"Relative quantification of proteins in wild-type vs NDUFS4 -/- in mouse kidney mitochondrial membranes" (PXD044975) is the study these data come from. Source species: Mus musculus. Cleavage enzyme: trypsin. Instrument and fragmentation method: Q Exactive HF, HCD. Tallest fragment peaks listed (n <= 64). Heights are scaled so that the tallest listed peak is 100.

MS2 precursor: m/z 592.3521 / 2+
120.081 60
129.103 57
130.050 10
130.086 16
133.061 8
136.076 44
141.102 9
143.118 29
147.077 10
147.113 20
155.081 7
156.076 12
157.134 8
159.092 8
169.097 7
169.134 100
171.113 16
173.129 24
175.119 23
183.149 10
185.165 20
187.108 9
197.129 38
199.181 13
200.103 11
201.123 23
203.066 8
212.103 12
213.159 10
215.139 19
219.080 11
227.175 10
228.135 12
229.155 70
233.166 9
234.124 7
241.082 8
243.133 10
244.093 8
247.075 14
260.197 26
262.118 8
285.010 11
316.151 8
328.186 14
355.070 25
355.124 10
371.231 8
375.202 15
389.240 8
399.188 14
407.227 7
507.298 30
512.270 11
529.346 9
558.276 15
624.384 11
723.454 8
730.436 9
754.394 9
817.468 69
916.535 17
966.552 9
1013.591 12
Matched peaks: {"y1 +K": 147.113, "y2 +I": 260.197, "y3 +E": 389.240, "y6 +DII": 730.436, "y7 +S": 817.468, "y8 +V": 916.535, "y9 +P": 1013.591, "y9 2+": 507.298, "b2 +VA": 171.113, "y1-H2O": 129.103, "y1-NH3": 130.086, "y3-H2O": 371.231, "a2": 143.118, "int SDI": 316.151, "int PVSD": 399.188, "int PVSDI": 512.270}
Putative peptide: VAPVSDIIEIK
Confidence in the match: secure, 99%
Modified residues: none
Explained intensity: 30%
Backbone bonds with an ion: 7 of 10
Cleavage: one end was not made by the enzyme
Residues whose order the peaks leave open: V1-A2, D6-I8